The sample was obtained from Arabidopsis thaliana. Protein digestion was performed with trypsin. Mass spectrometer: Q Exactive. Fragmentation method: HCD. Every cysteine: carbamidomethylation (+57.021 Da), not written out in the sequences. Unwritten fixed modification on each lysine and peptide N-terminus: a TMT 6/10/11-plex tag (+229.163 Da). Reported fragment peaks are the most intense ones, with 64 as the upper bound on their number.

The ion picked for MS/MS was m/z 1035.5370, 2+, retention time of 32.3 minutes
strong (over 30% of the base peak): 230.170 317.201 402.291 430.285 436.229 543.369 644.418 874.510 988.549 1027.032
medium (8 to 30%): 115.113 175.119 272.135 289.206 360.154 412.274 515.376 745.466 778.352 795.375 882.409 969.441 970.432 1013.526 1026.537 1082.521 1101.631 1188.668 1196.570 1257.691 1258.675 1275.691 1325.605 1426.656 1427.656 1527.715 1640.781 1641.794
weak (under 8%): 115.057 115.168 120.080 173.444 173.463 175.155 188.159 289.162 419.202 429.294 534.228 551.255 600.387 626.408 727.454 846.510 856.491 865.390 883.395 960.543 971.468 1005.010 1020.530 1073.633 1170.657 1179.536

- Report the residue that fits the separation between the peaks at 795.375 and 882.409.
  For a gap of 87.034, the match is serine (S), with residue mass 87.032.

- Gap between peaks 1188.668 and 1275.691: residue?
  Gap of 87.023 observed, consistent with residue mass 87.032 for serine (S).

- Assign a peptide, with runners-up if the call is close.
  - SIITTENLSSPFDFNR [0.99]

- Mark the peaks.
  * 120.080 = imm F
* 175.119 = y1
* 230.170 = intact tag
* 272.135 = y2-17
* 289.162 = y2
* 289.206 = a1
* 317.201 = b1
* 360.154 = PFD internal
* 402.291 = a2
* 412.274 = b2-18
* 419.202 = y3-17
* 430.285 = b2
* 436.229 = y3
* 515.376 = a3
* 534.228 = y4-17
* 543.369 = b3
* 551.255 = y4
* 626.408 = b4-18
* 644.418 = b4
* 727.454 = b5-18
* 745.466 = b5
* 778.352 = y6-17
* 795.375 = y6
* 846.510 = a6
* 856.491 = b6-18
* 865.390 = y7-17
* 874.510 = b6
* 882.409 = y7
* 969.441 = y8
* 988.549 = b7
* 1026.537 = p-18^2
* 1027.032 = p-17^2
* 1073.633 = a8
* 1082.521 = y9
* 1101.631 = b8
* 1170.657 = b9-18
* 1179.536 = y10-17
* 1188.668 = b9
* 1196.570 = y10
* 1257.691 = b10-18
* 1258.675 = b10-17
* 1275.691 = b10
* 1325.605 = y11
* 1426.656 = y12
* 1427.656 = y12+i
* 1527.715 = y13
* 1640.781 = y14
* 1641.794 = y14+i

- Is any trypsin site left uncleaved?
  Zero.

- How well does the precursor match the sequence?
  The calculated m/z comes out at 1035.5389, for an error of -1.8 ppm.

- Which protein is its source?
  Probable calcium-binding protein CML14 (CML14, Q8VZ50), residues 52 to 67.